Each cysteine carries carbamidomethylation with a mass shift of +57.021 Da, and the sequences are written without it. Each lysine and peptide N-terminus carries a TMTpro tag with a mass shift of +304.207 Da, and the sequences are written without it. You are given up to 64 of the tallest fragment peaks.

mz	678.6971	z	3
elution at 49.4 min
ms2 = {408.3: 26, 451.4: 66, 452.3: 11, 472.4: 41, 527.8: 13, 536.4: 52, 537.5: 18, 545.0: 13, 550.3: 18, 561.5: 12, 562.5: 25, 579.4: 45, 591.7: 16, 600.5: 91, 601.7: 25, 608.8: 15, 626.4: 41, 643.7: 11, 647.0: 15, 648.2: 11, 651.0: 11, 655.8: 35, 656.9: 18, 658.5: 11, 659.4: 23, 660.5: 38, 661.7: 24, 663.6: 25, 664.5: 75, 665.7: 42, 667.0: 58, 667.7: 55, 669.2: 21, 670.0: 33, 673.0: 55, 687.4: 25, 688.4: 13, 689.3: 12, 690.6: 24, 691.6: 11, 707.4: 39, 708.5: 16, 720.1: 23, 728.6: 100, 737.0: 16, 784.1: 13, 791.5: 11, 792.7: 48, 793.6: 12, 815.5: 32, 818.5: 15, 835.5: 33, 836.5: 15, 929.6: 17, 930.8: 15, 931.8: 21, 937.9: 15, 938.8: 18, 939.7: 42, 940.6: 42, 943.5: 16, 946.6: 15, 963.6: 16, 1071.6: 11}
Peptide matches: {"MNHQQQQQQQK": "99%"}
Modifications: only the fixed ones
Molecular formula: C72[13C]14H142N24[15N]4O26S
Error: -1.3 ppm
Backbone bonds with an ion: 9 of 10
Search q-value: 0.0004
Protein's organism: Homo sapiens
Observed mass: 2033.069 Da
Stretches of unproven order: M1-N2
Matched peaks:
| m/z | ion |
|---|---|
| 408.3 | b_4(2+) or a_1 |
| 451.4 | y_1 |
| 452.3 | y_1+i |
| 472.4 | b_5(2+) |
| 536.4 | b_6(2+) |
| 550.3 | b_2 |
| 579.4 | y_2 |
| 600.5 | b_7(2+) |
| 659.4 | a_3 |
| 664.5 | b_8(2+) |
| 673.0 | precursor-18(3+) |
| 687.4 | b_3 |
| 688.4 | b_3+i |
| 707.4 | y_3 |
| 708.5 | y_3+i |
| 728.6 | b_9(2+) |
| 792.7 | b_10(2+) |
| 815.5 | b_4 |
| 818.5 | y_4-17 |
| 835.5 | y_4 |
| 836.5 | y_4+i |
| 943.5 | b_5 |
| 946.6 | y_5-17 |
| 963.6 | y_5 |
| 1071.6 | b_6 |

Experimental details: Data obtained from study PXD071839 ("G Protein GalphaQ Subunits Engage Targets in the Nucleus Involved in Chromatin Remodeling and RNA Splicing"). The material is from Homo sapiens. The sample: strain: HEK293A; material: cells; extract: streptavidin pulldown of biotinylated proteins; multiplexed conditions: Galphaq(Q209L)-TurboID, Galphaq(wild type)-TurboID, TurboID-CaaX control. The digest was prepared with trypsin. The measurements used Orbitrap Fusion as the mass spectrometer and CID for fragmentation. Fragment masses are of low resolution, good to about 0.5 m/z.